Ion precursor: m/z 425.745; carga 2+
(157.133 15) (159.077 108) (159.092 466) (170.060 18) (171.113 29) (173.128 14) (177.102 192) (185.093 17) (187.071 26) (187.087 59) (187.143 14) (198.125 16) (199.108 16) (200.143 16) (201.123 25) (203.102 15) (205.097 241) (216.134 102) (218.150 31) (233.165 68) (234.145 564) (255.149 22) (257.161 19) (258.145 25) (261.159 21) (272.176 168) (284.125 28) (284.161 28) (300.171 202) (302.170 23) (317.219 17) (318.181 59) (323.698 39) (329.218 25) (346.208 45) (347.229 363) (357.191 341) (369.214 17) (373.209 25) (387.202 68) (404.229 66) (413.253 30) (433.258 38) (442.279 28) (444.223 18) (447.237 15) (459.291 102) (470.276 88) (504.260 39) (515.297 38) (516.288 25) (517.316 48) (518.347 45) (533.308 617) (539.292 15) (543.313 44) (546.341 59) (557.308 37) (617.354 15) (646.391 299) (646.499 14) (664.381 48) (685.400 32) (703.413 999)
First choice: FGIWLSK
P(correct): 0.98
Intensity explained: 78%
Bonds covered: 5 of 6
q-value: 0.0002
From protein: Aconitate hydratase A (aco, O67656)
Location: 89-95
Taxon: Aquifex aeolicus
Precursor neutral mass: 849.475 Da
Residues the ladder does not order: S6-K7
What each peak is:
(157.133 15) [?] (159.077 108) [?] (159.092 466) [W immonium] (170.060 18) [?] (171.113 29) [int. GI] (173.128 14) [int. LS-28] (177.102 192) [a2] (185.093 17) [?] (187.071 26) [?] (187.087 59) [b2-18] (187.143 14) [?] (198.125 16) [?] (199.108 16) [?] (200.143 16) [?] (201.123 25) [int. LS] (203.102 15) [?] (205.097 241) [b2] (216.134 102) [y2-18] (218.150 31) [?] (233.165 68) [?] (234.145 564) [y2] (255.149 22) [?] (257.161 19) [?] (258.145 25) [?] (261.159 21) [?] (272.176 168) [?] (284.125 28) [?] (284.161 28) [?] (300.171 202) [b3-18] (302.170 23) [?] (317.219 17) [?] (318.181 59) [b3] (323.698 39) [y5^2] (329.218 25) [y3-18] (346.208 45) [?] (347.229 363) [y3] (357.191 341) [int. GIW] (369.214 17) [?] (373.209 25) [?] (387.202 68) [int. WLS] (404.229 66) [?] (413.253 30) [int. IWL] (433.258 38) [?] (442.279 28) [?] (444.223 18) [?] (447.237 15) [?] (459.291 102) [?] (470.276 88) [int. GIWL] (504.260 39) [b4] (515.297 38) [y4-18] (516.288 25) [?] (517.316 48) [?] (518.347 45) [?] (533.308 617) [y4] (539.292 15) [?] (543.313 44) [?] (546.341 59) [?] (557.308 37) [?] (617.354 15) [?] (646.391 299) [y5] (646.499 14) [?] (664.381 48) [?] (685.400 32) [y6-18] (703.413 999) [y6]

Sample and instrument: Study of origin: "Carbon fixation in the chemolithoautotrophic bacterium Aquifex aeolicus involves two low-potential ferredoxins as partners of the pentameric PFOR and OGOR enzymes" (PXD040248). Sample from Aquifex aeolicus. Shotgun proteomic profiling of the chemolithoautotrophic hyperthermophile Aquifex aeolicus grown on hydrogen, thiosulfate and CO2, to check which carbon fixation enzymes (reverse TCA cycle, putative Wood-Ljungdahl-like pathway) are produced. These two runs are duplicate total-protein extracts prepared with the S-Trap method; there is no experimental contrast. The sample: strain: VF5; material: cells; medium: SME mineral medium with thiosulfate under H2/CO2; time: late exponential phase; extract: total protein extract (5% SDS), S-Trap digestion. Proteins were digested with trypsin. Spectra were acquired by HCD fragmentation; the instrument was Q Exactive.